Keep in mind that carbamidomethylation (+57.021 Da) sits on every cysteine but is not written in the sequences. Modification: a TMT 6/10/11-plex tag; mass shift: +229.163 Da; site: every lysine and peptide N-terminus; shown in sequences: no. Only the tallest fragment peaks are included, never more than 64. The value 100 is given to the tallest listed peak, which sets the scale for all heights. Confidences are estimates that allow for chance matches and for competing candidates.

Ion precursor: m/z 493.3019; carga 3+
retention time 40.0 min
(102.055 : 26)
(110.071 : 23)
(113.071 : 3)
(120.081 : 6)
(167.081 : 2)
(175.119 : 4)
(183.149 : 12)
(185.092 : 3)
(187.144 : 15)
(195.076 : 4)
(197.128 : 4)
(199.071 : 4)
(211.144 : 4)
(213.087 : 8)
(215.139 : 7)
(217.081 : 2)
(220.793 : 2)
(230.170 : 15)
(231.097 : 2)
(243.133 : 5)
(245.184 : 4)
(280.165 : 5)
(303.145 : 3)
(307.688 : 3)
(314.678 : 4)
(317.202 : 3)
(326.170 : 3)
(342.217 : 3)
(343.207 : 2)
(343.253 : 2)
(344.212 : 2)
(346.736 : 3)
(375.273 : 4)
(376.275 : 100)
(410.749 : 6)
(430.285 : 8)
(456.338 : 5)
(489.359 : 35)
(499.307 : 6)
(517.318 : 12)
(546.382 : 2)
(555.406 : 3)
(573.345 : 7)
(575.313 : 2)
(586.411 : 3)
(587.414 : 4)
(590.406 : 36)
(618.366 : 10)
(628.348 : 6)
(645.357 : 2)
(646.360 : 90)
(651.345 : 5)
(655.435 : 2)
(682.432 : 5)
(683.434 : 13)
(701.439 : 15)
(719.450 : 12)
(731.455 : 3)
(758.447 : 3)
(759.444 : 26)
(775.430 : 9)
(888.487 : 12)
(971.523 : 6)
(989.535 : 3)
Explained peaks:
- imm(E), 102.055
- int(TL-CO), 187.144
- int(TL-H2O), 197.128
- int(SE-H2O), 199.071
- int(ET-H2O), 213.087
- int(TL), 215.139
- int(SE), 217.081
- cleaved tag, 230.170
- int(ET), 231.097
- int(EI), 243.133
- y2²⁺, 245.184
- b1, 317.202
- y1, 376.275
- b2, 430.285
- y2, 489.359
- b3-H2O, 499.307
- b3, 517.318
- y3, 590.406
- a4, 618.366
- b4-H2O, 628.348
- b4, 646.360
- y4-H2O, 701.439
- y4, 719.450
- a5, 731.455
- b5, 759.444
- b6, 888.487
- b7-H2O, 971.523
- b7, 989.535
Top candidate: SLSEIETLK (high)
Modifications: only the fixed ones; Monoisotopic mass: 1476.8805 Da; Mass error: +2.3 ppm; Matched intensity: 74%; Measured neutral mass: 1476.884 Da; Order taken from the database: none

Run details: Species: Oceanidesulfovibrio marinus. Recorded for this sample: run type: fraction series; strain: CS1; material: cells. The sample was digested using trypsin. The instrument in this experiment was Q Exactive Plus; ions were fragmented by HCD.